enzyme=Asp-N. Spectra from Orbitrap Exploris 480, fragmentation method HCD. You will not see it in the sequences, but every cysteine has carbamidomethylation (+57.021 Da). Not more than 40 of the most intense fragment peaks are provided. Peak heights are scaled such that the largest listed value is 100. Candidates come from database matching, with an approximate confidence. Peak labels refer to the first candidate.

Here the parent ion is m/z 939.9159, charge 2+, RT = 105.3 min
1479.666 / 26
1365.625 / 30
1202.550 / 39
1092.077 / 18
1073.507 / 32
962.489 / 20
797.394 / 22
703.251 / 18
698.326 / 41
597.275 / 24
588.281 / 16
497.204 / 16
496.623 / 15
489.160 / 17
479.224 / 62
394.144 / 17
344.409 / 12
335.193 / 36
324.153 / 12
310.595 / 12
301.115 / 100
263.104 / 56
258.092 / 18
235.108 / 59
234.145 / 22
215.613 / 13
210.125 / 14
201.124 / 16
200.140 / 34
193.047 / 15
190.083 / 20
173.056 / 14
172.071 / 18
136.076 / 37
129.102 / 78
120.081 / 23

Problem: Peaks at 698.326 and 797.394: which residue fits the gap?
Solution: A difference of 99.068 is observed; it matches valine (V), residue mass 99.068.

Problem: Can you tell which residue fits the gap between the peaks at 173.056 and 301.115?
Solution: The gap comes to 128.059. The residue that fits is glutamine (Q), residue mass 128.059.

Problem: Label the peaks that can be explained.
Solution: Imm-F at 120.081; y(1)-H2O at 129.102; Imm-Y at 136.076; b(2) at 173.056; int(VT) at 201.124; y(2) at 234.145; b(3) at 301.115; y(3) at 335.193; b(5)-NH3 at 497.204; y(5) at 597.275; y(6) at 698.326; y(7) at 797.394; y(9) at 1073.507; y(10) at 1202.550; y(11) at 1365.625; y(12) at 1479.666

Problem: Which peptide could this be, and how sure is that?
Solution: DGQVNYEEFVTMMTSK (prob. 99%)

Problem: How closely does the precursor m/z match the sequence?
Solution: Since the calculated m/z is 939.9161, the error works out to -0.2 ppm.